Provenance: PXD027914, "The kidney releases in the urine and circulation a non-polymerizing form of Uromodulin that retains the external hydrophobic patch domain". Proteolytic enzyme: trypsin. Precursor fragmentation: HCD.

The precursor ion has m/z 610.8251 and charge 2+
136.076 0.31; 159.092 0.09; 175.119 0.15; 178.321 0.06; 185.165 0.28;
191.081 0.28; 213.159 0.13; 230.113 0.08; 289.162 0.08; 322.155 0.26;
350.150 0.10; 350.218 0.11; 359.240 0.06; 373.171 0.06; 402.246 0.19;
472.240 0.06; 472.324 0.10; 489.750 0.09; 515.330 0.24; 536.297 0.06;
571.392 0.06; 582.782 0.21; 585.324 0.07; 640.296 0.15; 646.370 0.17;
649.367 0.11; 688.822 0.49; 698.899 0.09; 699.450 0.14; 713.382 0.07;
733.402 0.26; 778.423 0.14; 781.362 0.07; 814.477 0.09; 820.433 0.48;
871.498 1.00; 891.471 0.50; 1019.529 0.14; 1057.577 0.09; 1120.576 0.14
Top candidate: YWGDQVLALR (99%)
Elemental formula: C57H85N15O15 | Explained intensity: 34% | Bond coverage: 8 of 9 | Measured neutral mass: 1219.636 Da | Order taken from the database: A8-L9
Ion assignments:
175.119 → y1 +R
359.240 → y3 +AL
472.324 → y4 +L
571.392 → y5 +V
699.450 → y6 +Q
814.477 → y7 +D
871.498 → y8 +G
1057.577 → y9 +W
350.150 → b2 +YW
322.155 → a2
136.076 → imm. Y
159.092 → imm. W